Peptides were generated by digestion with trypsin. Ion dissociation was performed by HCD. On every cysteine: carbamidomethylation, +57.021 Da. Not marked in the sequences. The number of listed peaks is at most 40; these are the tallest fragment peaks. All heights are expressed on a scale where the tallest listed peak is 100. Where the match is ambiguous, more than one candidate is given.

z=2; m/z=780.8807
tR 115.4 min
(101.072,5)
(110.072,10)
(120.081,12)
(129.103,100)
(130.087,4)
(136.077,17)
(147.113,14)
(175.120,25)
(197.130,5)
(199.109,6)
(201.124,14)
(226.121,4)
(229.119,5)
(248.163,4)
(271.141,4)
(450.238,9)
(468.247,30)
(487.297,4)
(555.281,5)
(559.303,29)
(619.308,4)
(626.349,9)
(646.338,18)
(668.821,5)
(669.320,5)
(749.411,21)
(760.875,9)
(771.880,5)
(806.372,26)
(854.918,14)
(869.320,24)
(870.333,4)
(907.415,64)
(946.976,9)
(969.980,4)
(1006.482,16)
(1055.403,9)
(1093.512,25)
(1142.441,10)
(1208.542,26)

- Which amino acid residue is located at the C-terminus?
  The residue is arginine (R).

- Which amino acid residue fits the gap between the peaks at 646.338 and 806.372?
  The peaks are 160.034 apart, matching cysteine (C) with carbamidomethylation with residue mass 160.031.

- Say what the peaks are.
  y1 (175.12), y5 (559.30), y6 (646.34), y7 (806.37), y8 (907.42), y9 (1006.48), y10 (1093.51), y11 (1208.54), y12 2+ (668.82), b4 (468.25), b5 (555.28), b4-H2O (450.24), a2 (197.13), parent-H2O 2+ (771.88), VT internal (201.12), Q immonium (101.07), y12 2+ isotope (669.32)

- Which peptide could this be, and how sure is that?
  (pyro)-QLKDSVTCSPGMVR
Reliability: 0.99

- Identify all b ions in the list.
  b4 and b5.

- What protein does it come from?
  DnaJ homolog subfamily C member 1 (DNAJC1, Q96KC8), residues 373 to 386.